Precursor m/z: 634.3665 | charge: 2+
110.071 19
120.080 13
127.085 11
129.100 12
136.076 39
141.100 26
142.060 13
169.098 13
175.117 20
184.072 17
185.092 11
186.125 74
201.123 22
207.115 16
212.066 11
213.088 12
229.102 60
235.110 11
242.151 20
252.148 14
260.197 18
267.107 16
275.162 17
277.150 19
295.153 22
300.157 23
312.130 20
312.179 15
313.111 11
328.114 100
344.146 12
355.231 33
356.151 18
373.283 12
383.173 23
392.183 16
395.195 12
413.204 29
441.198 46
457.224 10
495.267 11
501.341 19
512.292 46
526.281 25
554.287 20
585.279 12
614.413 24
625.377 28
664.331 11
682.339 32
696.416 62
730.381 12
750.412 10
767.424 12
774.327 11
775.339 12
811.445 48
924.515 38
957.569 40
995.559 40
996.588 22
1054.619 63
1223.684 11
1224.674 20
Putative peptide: NVPDDILQLLK
Conf.: 99%
Chemical formula: C57H98N14O18; Calculated monoisotopic mass: 1266.7184 Da; Error: +0.1 ppm; Share of listed intensity explained: 15%; Taxon: Oryctolagus cuniculus; Measured neutral mass: 1266.718 Da; Order not fixed by the main ion series: N1-V2, D4-L7, L10-K11
Peak assignments:
- a2, 186.125
- y2, 260.197
- y3, 373.283
- y4, 501.341
- y8, 957.569
- y9, 1054.619

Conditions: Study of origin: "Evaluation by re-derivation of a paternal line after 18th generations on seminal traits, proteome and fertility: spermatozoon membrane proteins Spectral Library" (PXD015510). Species of origin: Oryctolagus cuniculus cuniculus. Sample conditions: strain: paternal line R; material: spermatozoa. Digest: trypsin. Analysis was carried out on TripleTOF 5600.